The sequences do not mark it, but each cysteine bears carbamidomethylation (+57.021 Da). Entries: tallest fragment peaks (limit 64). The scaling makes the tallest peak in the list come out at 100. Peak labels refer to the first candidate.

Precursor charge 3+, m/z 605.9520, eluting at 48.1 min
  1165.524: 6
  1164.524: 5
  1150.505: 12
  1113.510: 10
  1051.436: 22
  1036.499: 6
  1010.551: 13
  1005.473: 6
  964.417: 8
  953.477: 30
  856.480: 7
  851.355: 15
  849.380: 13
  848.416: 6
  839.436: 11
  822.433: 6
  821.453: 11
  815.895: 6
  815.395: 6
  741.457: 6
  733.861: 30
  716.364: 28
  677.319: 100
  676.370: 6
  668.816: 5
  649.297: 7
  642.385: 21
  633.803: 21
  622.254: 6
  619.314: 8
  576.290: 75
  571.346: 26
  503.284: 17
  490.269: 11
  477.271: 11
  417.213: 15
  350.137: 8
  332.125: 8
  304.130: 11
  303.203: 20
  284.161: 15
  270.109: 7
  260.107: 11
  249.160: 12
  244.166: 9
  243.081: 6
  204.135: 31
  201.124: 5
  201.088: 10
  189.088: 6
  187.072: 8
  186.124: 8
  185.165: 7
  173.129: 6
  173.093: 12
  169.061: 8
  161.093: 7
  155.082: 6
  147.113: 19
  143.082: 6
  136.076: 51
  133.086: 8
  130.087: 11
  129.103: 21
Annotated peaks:
- y1, 147.113
- y2, 204.135
- y3, 303.203
- y5, 503.284
- y10++, 576.290
- y11++, 633.803
- y12++, 677.319
- y13++, 733.861
- y14++, 815.395
- b2, 187.072
- b3, 350.137
- y1-H2O, 129.103
- y1-NH3, 130.087
- y2-H2O, 186.124
- b2-H2O, 169.061
- b3-H2O, 332.125
- int. AE-CO, 173.093
- int. IS-CO, 173.129
- int. AE, 201.088
- int. IS, 201.124
- imm Y, 136.076
- y14++ isotope, 815.895
Leading candidate: EGYISDFRTEDAEVGK (firm)
Modified residues: none
Formula: C78H118N20O30
Precursor mass error: +1.0 ppm
Intensity explained: 52%
Cleavages seen: 9 of 15
Measured neutral mass: 1814.834 Da

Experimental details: The sample was digested using trypsin. Instrument: Q Exactive (fragmentation by HCD).